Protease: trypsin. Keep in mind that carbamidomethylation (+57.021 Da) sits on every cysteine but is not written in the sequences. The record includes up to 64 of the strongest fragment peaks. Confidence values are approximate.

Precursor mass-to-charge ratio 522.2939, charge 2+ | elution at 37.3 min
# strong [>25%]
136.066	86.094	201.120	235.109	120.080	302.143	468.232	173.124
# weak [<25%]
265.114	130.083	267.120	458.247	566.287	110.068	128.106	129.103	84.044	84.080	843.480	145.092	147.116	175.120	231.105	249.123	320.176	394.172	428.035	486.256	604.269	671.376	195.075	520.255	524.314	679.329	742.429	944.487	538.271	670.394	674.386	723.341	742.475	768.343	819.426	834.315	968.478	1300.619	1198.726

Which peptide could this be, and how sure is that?
1. VTTAFTYIK | secure, 99%

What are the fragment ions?
Imm-K-NH3 84.080, Imm-L/I 86.094, Imm-F 120.080, y1-H2O 129.103, y1-NH3 130.083, y1 147.116, a2 173.124, b2 201.120, y4 524.314, y5 671.376, y6 742.429, y7 843.480, y8 944.487

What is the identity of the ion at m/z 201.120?
The m/z 201.120 peak is b2, meaning the first 2 residues (VT), charge 1+.

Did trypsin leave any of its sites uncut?
No, none.